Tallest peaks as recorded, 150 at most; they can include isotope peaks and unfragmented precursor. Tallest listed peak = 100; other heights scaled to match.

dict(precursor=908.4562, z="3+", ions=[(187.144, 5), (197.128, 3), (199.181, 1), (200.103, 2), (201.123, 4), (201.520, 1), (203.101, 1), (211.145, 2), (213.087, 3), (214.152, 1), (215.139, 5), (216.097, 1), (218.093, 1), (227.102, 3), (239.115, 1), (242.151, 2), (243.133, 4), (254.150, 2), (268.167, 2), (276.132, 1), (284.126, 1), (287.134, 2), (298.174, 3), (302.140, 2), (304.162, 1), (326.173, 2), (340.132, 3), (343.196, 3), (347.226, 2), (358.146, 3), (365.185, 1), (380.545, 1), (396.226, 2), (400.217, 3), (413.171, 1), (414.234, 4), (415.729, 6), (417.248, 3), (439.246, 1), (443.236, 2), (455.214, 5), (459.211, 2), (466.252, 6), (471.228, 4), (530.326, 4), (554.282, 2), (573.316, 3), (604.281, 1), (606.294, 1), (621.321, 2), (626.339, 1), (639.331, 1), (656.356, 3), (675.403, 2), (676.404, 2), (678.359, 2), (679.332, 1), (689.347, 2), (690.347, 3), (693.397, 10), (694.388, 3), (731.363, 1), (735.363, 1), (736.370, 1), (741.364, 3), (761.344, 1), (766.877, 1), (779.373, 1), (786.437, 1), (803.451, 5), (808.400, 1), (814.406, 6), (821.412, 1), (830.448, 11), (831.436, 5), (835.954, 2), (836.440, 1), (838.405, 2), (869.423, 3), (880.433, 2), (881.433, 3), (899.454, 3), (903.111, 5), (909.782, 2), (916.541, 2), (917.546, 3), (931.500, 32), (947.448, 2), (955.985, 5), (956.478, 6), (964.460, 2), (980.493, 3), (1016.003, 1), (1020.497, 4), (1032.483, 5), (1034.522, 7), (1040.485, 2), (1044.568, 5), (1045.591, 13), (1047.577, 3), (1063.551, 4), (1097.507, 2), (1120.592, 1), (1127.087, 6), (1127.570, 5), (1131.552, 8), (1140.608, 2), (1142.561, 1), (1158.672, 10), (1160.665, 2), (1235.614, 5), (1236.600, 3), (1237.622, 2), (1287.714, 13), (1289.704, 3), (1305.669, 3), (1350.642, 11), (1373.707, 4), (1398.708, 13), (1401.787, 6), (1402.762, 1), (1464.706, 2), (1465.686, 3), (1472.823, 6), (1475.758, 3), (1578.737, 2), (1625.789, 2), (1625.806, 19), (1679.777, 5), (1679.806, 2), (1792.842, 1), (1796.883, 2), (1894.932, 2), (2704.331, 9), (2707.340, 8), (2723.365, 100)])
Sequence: C[Pyro-carbamidomethyl]TLIWRPPLDDGGNTITHYIIER (moderate, 70%)
What each peak is: y2-NH3 (287.134) | y2 (304.162) | b3-H2O (340.132) | b3 (358.146) | y3-NH3 (400.217) | y6++ (415.729) | y3 (417.248) | y7++ (466.252) | b4 (471.228) | y4 (530.326) | y9++ (573.316) | y10-H2O++ (621.321) | y12-H2O++ (678.359) | y5 (693.397) | y13-NH3++ (736.370) | y6 (830.448) | y7 (931.500) | b17++ (947.448) | y17++ (955.985) | y17++ isotope (956.478) | b18++ (1016.003) | y8 (1044.568) | b19++ (1097.507) | b9 (1120.592) | y19++ (1127.087) | b10 (1235.614) | b11 (1350.642) | y12 (1373.707) | b13 (1464.706) | b14 (1578.737) | b15 (1679.777) | b16 (1792.842) | y16-NH3 (1796.883) | precursor (2723.365)

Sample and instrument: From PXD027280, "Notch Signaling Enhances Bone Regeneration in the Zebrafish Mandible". Sample species: Danio rerio. Recorded for this sample: material: regenerating mandible tissue. Enzyme used for proteolysis: trypsin. The mass spectrometer was Q Exactive HF. Processing: isotope clusters collapsed and converted to charge 1; other peaks left as measured.